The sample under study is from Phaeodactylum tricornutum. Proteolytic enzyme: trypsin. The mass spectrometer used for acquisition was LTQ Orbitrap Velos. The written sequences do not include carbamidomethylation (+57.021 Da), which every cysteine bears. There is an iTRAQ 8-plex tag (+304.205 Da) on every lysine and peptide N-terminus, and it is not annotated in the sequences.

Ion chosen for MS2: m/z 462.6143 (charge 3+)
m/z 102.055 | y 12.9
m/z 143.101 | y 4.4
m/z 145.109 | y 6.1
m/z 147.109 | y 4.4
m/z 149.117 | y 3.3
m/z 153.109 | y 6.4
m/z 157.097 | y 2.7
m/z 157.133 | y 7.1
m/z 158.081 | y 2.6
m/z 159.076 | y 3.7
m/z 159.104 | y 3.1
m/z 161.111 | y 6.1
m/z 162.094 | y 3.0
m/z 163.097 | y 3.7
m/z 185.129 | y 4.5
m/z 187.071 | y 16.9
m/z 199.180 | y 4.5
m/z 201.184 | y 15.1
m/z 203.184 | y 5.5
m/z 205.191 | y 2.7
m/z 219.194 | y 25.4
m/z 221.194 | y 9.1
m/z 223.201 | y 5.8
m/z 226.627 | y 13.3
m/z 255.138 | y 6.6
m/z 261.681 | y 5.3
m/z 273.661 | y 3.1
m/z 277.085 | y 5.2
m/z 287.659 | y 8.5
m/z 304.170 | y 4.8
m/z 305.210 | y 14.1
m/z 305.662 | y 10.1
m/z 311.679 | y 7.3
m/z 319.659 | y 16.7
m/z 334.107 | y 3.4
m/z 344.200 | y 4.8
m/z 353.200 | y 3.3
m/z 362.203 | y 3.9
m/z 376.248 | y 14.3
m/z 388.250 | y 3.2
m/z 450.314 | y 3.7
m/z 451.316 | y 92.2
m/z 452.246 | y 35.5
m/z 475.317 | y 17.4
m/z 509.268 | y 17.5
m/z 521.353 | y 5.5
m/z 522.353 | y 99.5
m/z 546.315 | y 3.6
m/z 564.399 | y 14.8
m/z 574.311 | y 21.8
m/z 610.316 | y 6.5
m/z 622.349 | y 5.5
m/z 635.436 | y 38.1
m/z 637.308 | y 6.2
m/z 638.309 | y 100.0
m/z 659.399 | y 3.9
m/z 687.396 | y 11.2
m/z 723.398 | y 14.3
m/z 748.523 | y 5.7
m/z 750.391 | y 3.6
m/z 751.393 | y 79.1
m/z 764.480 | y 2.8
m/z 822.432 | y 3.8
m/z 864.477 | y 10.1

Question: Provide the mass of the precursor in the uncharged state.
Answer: The expression (m/z − 1.00728) × 3 evaluates to 1384.821 Da.

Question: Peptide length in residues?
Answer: 7 residues.

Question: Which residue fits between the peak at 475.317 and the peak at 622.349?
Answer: A residue mass of 147.035, that of methionine (M) with oxidation, matches the observed gap of 147.032.

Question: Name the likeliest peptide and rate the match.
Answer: {"AVM[+15.9949]EALK": "near certain, 99%"}

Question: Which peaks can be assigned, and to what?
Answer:
451.316: y1
564.399: y2
635.436: y3
764.480: y4
376.248: b1
475.317: b2
622.349: b3
751.393: b4
822.432: b5
687.396: b4-CH4SO
723.398: a4
102.055: imm E
305.210: intact tag

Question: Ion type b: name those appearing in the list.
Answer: b1, b2, b3, b4 and b5.